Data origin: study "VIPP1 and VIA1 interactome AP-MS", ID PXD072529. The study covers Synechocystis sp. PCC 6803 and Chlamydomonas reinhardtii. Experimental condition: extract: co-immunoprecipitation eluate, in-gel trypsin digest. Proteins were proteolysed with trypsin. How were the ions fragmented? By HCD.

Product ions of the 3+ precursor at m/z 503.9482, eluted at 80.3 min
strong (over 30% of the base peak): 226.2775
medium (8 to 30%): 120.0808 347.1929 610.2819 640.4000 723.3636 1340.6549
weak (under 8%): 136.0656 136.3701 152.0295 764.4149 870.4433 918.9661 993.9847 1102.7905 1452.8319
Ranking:
1) LKEGIVFLSNFDK | highly likely
PTMs: none
Formula: C71H112N16O20
Theoretical neutral mass: 1508.8239 Da
Precursor mass error: -0.7 ppm
Cleavages seen: 3 of 12
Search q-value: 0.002
From protein: V-type proton ATPase subunit H (CHLRE_01g027800v5, A8HQ97)
Residues: 334-346
Protein's organism: Chlamydomonas reinhardtii
Order taken from the database: L1-V6, S9-K13
Identified fragments: 610.28 = y5, 723.36 = y6, 870.44 = y7, 640.40 = b6, 120.08 = F immonium